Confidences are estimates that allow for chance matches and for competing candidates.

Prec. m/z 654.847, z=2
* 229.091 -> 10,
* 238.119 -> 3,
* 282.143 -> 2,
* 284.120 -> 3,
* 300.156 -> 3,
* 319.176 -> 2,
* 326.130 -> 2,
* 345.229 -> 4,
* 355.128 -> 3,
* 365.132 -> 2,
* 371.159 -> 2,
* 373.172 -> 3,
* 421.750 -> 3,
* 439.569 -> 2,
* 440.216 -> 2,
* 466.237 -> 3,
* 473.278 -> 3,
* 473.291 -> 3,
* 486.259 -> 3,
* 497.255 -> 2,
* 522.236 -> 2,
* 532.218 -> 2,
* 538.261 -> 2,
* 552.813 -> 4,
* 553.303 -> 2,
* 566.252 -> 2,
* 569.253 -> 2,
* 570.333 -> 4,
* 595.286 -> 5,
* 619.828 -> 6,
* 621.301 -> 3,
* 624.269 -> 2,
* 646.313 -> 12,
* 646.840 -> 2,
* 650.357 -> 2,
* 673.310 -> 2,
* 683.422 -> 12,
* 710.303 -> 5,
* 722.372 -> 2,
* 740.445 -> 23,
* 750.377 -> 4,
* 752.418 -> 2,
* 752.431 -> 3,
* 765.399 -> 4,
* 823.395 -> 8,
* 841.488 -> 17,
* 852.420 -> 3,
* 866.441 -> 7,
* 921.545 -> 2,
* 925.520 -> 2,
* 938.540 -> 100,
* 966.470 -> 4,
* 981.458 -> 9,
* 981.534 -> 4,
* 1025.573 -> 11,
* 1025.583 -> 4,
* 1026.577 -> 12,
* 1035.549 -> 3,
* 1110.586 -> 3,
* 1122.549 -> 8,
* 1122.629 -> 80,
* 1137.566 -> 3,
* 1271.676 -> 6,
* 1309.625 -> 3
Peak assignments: {"y(9)": 938.540, "y(11)": 1122.629, "y(7)": 740.445, "y(8)": 841.488, "y(6)": 683.422, "y(10) isotope": 1026.577, "y(10)": 1025.573, "y(3)": 345.229, "y(11)-H2O++": 552.813, "b(3)": 284.120, "y(4)": 473.278, "b(4)": 371.159, "int(PSPTG)": 440.216, "y(11)-NH3++": 553.303, "b(6)": 569.253, "int(PSP)": 282.143}
Top candidate: ADPSPTGPLQGLR 99%
Chemical formula: C56H93N17O19 | Explained intensity: 61% | Species: Caulobacter vibrioides | Order taken from the database: A1-D2, P8-L9, G11-R13

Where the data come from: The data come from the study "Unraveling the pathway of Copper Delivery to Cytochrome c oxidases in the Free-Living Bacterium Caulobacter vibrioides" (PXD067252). The origin of the sample is Caulobacter vibrioides NA1000. Conditions of this sample: strain: NA1000; material: whole cells. The protein sample was treated with trypsin for digestion. Recorded on timsTOF Pro.